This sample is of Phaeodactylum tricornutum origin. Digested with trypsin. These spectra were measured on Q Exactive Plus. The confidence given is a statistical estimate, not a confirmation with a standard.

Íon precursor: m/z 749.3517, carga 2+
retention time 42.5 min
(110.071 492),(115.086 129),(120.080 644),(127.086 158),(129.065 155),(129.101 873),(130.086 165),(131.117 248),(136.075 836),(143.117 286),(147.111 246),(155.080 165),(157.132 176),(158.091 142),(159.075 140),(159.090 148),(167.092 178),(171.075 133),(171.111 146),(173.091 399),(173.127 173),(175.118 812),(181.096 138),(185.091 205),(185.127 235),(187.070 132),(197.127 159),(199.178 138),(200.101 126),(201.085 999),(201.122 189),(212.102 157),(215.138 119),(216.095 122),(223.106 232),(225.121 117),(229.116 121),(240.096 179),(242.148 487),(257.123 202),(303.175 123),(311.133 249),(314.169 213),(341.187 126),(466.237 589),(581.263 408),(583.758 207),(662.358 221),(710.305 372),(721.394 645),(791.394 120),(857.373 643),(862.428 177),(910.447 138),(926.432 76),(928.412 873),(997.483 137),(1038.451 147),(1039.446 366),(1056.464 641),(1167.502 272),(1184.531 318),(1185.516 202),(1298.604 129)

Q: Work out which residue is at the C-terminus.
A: R = arginine.

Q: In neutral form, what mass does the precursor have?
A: Subtract 1.00728 from the m/z and multiply the result by 2: 1496.689 Da.

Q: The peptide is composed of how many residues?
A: 12 residues long.

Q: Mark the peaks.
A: y1 +R 175.118, y2 +Q 303.175, y3 +Y 466.237, y4 +D 581.263, y5 +E 710.305, y6 +F 857.373, y7 +A 928.412, y8 +Q 1056.464, y9 +Q 1184.531, b2 +AE 201.085, b3 +I 314.169, y1-NH3 158.091, y8-H2O 1038.451, y8-NH3 1039.446, y9-NH3 1167.502, y9-H2O++ 583.758, a2 173.091, QA internal 200.101, IQ internal 242.148, QQ internal 257.123, imm F 120.080, imm Y 136.075

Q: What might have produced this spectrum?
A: AEIQQAFEDYQR - 0.99

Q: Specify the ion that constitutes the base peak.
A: Peak at m/z 201.085, assigned b2: the first 2 residues (AE), charge 1+.

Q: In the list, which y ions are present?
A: y1, y2, y3, y4, y5, y6, y7, y8 and y9.